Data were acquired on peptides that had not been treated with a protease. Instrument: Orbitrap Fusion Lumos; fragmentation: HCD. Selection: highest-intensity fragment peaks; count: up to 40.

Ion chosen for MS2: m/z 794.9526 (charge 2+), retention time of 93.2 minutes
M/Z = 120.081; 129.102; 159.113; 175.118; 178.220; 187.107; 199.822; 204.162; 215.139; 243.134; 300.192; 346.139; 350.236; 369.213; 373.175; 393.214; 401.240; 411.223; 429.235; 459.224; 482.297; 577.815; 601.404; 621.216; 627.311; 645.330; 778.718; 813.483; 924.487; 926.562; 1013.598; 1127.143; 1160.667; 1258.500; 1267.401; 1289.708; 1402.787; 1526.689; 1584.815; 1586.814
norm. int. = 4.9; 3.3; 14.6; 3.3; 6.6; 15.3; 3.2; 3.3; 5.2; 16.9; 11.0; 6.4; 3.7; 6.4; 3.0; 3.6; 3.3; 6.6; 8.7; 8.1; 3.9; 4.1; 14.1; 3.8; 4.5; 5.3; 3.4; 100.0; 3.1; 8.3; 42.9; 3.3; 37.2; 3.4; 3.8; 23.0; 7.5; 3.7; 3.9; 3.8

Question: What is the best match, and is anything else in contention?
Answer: SVIEFSIPDSLLIR 0.99

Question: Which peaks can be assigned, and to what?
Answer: {"175.12": "y1+", "601.40": "y5+", "813.48": "y7+", "926.56": "y8+", "1013.60": "y9+", "1160.67": "y10+", "1289.71": "y11+", "1402.79": "y12+", "187.11": "b2+", "300.19": "b3+", "429.24": "b4+", "411.22": "b4-H2O+", "159.11": "a2+", "401.24": "a4+", "215.14": "internal-IE-CO", "243.13": "internal-IE", "120.08": "Imm-F"}

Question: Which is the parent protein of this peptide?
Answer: Adenylate kinase 2, mitochondrial (AK2, P54819), residues 124 to 137.